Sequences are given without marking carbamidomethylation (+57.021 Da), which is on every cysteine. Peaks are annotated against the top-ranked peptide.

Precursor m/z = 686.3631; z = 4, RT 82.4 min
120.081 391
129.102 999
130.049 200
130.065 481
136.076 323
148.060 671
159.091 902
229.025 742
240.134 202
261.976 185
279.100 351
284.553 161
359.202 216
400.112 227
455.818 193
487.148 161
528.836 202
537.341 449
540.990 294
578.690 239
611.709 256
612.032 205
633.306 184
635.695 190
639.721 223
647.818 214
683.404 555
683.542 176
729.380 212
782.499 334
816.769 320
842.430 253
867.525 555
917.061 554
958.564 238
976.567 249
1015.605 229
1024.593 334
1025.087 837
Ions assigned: y1-18 = 130.049, Y immonium = 136.076, y1 = 148.060, W immonium = 159.091, y2 = 279.100, b8^2+ = 455.818, b9-17^2+ = 528.836, b9^2+ = 537.341, b16^3+ = 611.709, b18^3+ = 683.404, b16^2+ = 917.061, b17-18^2+ = 958.564, b18-18^2+ = 1015.605, b18^2+ = 1024.593
Best match: KRGILTLKYPIEHGIITNWDDME 90%
Modifications: none
Elemental formula: C124H196N32O36S
Theoretical neutral mass: 2741.4211 Da
Mass error: +0.8 ppm
Share of listed intensity explained: 40%
Bond coverage: 6 of 22
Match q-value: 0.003
Observed mass: 2741.423 Da

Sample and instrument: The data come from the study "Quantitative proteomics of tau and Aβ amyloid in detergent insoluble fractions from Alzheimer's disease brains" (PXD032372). Sample from Homo sapiens. Conditions of this sample: material: frontal cortex; clinical group: Alzheimer's disease. Peptides were produced with Lys-N as the protease. These are HCD spectra acquired on Orbitrap Eclipse.